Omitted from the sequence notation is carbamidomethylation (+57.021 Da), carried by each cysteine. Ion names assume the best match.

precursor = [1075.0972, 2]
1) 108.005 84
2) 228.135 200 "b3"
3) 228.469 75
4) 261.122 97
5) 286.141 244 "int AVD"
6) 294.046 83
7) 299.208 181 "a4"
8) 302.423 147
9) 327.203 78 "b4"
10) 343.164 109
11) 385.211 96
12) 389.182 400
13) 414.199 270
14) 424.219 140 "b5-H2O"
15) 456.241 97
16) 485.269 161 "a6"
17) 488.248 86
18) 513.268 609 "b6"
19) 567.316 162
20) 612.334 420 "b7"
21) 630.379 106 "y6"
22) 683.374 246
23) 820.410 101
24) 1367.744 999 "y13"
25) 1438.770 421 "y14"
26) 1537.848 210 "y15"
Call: VGAVDAVVAPEQLQAAALDLAK (0.90)
Modifications: none
Calculated mass: 2148.1790 Da
Cleavages seen: 7 of 21
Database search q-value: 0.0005
Precursor neutral mass: 2148.180 Da
Order taken from the database: V1-A3, D5-A6, P10-A16, A17-K22

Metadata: The enzyme used for digestion was trypsin. The spectra were recorded on Orbitrap Fusion. Note that fragments of known charge are reported as if singly charged.